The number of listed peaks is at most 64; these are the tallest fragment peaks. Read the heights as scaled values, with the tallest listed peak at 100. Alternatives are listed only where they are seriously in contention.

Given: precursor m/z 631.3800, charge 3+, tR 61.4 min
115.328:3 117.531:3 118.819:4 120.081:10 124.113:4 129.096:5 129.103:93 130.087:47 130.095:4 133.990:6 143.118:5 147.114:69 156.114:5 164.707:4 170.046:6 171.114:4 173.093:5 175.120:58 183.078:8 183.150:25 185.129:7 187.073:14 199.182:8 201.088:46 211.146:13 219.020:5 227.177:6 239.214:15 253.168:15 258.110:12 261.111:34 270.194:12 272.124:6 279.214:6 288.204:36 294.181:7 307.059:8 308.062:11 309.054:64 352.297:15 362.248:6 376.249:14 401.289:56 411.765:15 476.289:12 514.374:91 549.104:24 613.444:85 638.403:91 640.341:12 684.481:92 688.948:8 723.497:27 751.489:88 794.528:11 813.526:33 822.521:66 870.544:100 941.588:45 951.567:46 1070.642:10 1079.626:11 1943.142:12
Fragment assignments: y1 +R 175.120; y2 +L 288.204; y3 +L 401.289; y4 +L 514.374; y5 +V 613.444; y6 +A 684.481; y7 +E 813.526; y8 +G 870.544; y9 +A 941.588; b2 +LR 270.194; b6 638.403; b7 +L 751.489; b7^2 376.249; b8 +A 822.521; b8^2 411.765; b9 +E 951.567; b9^2 476.289; b11 +AG 1079.626; b2-17 253.168; a8 794.528; internal-AV-28 143.118; internal-AV 171.114; internal-AE-28 173.093; internal-AE-18 183.078; internal-PL-28 183.150; internal-AL 185.129; internal-GE 187.073; internal-LL-28 199.182; internal-AE 201.088; internal-PL 211.146; internal-LL 227.177; internal-EAG 258.110; internal-AEA 272.124
Call: LRPLSALAEAGEAVLLLR (0.90)
Modified residues: none | Calculated mass: 1891.1255 Da | Precursor mass error: -3.9 ppm | Bond coverage: 13 of 17 | Protein match: Uncharacterized protein KIAA2013 (KIAA2013, Q8IYS2) | Location: 128-145 | Neutral mass: 1891.118 Da | Residues the ladder does not order: L1-R2, P3-A6

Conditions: Source organism: Homo sapiens. MS2 fragmentation method: HCD.